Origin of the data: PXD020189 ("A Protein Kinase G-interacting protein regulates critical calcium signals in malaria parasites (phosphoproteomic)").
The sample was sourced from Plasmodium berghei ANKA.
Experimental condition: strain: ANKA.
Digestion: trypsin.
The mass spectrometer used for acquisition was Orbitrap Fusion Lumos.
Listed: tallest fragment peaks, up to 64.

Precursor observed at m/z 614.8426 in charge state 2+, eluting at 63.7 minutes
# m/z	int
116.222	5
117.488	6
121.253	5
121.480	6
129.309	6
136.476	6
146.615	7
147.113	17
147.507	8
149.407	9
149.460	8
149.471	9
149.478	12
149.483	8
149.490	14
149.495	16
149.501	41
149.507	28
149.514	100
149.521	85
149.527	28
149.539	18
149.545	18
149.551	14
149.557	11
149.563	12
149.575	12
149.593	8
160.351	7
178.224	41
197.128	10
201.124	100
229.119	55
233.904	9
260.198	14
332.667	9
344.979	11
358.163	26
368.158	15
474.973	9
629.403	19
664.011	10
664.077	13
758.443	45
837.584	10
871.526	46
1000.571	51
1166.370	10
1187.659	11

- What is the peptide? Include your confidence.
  {"DLEIEQQLLK": 0.99}

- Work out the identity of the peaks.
  201.124 is a2, 229.119 is b2, 1000.571 is y8, 871.526 is y7, 758.443 is y6, 358.163 is b3, 629.403 is y5, 147.113 is y1, 260.198 is y2